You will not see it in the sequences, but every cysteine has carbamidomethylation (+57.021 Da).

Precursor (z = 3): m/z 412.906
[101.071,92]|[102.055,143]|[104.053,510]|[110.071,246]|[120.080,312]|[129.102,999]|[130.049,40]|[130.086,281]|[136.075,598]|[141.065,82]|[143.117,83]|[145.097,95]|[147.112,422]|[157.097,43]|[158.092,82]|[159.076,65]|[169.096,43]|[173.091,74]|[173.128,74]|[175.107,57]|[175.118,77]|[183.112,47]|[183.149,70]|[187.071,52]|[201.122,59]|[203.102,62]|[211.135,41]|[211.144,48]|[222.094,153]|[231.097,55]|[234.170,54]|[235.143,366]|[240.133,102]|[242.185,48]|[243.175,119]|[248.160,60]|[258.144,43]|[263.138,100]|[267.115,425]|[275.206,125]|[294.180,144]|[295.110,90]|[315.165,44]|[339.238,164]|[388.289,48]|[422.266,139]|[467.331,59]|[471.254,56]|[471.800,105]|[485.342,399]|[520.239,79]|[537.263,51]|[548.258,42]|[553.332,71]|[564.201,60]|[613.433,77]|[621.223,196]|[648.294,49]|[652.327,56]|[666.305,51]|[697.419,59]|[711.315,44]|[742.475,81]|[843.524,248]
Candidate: MYVTEKPLKK [very strong]
PTMs: none; Formula: C57H97N13O15S; Monoisotopic mass: 1235.6948 Da; Bonds covered: 9 of 9; Source protein: Gelsolin-like protein 1 (LOC116300251, A0A6P8IEX9); Protein positions: 179-188; Neutral mass: 1235.696 Da; Order taken from the database: none
Labelled peaks: 102.055 is imm(E), 104.053 is imm(M), 129.102 is y1-H2O, 130.086 is y1-NH3, 136.075 is imm(Y), 147.112 is y1, 173.128 is int. VT-CO, 183.112 is int. VT-H2O, 183.149 is int. PL-CO, 201.122 is int. VT, 203.102 is int. TE-CO, 211.144 is int. PL, 231.097 is int. TE, 235.143 is int. YV-CO, 240.133 is int. EK-H2O, 242.185 is int. LK, 243.175 is y4++, 258.144 is int. EK, 263.138 is int. YV, 267.115 is a2, 275.206 is y2, 295.110 is b2, 339.238 is int. KPL, 388.289 is y3, 422.266 is y7++, 467.331 is y4-H2O, 471.800 is y8++, 485.342 is y4, 553.332 is y9++, 613.433 is y5, 742.475 is y6, 843.524 is y7

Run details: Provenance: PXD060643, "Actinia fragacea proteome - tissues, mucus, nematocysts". Species sampled: Actinia fragacea. The sample: extract: SDT buffer protein extract, trypsin digest. The protease used was trypsin. Mass spectrometer: Q Exactive HF.